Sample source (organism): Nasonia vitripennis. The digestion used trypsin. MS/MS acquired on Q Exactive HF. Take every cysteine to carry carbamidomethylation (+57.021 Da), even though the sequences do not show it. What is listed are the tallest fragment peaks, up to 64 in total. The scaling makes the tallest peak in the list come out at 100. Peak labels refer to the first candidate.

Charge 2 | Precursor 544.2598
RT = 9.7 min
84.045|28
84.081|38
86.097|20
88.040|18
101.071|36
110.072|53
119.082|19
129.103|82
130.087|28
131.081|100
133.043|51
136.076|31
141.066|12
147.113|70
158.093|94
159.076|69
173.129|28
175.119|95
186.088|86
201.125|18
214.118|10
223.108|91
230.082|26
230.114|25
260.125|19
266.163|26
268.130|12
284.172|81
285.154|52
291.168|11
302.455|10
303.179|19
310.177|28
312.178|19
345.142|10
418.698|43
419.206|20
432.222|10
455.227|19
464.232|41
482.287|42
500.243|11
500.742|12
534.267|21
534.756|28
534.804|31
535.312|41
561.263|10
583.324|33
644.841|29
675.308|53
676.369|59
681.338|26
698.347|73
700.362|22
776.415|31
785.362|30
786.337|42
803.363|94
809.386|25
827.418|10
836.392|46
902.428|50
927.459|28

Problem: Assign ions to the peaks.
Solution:
* 175.119 = y1 +R
* 303.179 = y2 +Q
* 432.222 = y3 +E
* 561.263 = y4 +E
* 675.308 = y5 +N
* 803.363 = y6 +Q
* 902.428 = y7 +V
* 186.088 = b2 +NA
* 285.154 = b3 +V
* 785.362 = y6-H2O
* 786.337 = y6-NH3
* 268.130 = b3-NH3
* 158.093 = a2
* 84.045 = imm E-H2O
* 101.071 = imm Q

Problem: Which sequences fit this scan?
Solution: NAVQNEEQR (firm, 99%)

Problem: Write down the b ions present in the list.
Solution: b2 and b3.

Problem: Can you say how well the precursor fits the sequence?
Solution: Compared with the calculated m/z (544.2600), the error amounts to -0.3 ppm.

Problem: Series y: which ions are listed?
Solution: y1, y2, y3, y4, y5, y6 and y7.

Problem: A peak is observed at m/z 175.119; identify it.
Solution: m/z 175.119 is labelled y1, which refers to the last residue (R), charge 1+.